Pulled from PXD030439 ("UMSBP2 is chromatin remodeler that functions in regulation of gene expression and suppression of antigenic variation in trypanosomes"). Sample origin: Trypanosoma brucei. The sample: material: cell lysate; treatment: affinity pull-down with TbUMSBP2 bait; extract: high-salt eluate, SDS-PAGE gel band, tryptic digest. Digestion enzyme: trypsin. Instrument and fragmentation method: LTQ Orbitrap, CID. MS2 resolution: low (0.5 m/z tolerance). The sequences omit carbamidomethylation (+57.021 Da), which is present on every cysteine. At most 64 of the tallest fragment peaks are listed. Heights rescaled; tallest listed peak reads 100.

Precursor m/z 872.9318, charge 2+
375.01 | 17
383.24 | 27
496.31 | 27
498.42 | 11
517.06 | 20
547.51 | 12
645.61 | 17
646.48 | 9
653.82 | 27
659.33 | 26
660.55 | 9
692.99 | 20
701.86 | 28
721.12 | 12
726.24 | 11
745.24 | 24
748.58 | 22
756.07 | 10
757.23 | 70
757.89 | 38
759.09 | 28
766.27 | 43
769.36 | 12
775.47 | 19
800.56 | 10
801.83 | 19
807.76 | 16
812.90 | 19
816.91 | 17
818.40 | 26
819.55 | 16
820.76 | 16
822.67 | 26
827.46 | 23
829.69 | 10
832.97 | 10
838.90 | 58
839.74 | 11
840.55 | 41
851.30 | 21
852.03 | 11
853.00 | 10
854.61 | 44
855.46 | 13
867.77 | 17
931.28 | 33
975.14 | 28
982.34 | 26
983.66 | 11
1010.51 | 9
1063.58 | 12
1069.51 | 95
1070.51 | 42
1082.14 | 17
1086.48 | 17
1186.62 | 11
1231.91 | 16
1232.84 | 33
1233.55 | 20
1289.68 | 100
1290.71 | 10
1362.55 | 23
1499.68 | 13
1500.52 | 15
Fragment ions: {"y3+ +HAR": 383.24, "y6+ +YYI": 822.67, "y7+ +C": 982.34, "y8+ +S": 1069.51, "y9+ +Y": 1232.84, "y10+ +G": 1289.68, "y10++": 645.61, "y11++ +L": 701.86, "y12++ +Q": 766.27, "b9+": 1086.48, "b11+ +YI": 1362.55, "b12+ +H": 1499.68, "y4+ or b5-NH3+": 496.31, "y5+ or b6-NH3+": 659.33, "y8+ isotope": 1070.51, "y10+ isotope": 1290.71}
Sequence: ITQLGYSCYYIHAR
Estimated confidence: near certain
Modified residues: only the fixed ones; Theoretical neutral mass: 1743.8403 Da; Error: +5.0 ppm; Intensity explained: 37%; Bond coverage: 10 of 13; Protein's organism: Trypanosoma brucei; Stretches of unproven order: I1-T2, Y10-I11, A13-R14